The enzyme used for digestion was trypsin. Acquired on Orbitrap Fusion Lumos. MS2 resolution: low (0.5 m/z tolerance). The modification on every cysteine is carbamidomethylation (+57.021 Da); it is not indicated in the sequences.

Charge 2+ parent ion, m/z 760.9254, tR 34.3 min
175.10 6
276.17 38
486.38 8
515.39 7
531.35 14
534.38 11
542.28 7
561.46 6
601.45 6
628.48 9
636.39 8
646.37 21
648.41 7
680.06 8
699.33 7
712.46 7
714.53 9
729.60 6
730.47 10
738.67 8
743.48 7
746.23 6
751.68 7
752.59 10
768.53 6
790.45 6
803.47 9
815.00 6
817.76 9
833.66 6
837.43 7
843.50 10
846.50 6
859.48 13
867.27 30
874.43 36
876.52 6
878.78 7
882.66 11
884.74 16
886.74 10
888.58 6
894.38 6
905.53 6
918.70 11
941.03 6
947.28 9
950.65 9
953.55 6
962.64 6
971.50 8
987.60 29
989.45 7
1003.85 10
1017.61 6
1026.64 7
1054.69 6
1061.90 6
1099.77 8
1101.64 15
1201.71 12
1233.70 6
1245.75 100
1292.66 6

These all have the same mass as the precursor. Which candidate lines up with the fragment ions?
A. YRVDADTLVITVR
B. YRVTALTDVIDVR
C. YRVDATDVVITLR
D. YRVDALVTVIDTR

Answer: D
Ion matches (b and y): 5 for A, 4 for B, 6 for C and 11 for D.

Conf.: 99%
Fragment matches: 175.10 [y1], 276.17 [y2], 803.47 [y7], 987.60 [y9], 1201.71 [y11], 601.45 [y11++], 534.38 [b4], 1017.61 [b9], 1245.75 [b11], 486.38 [y4-H2O]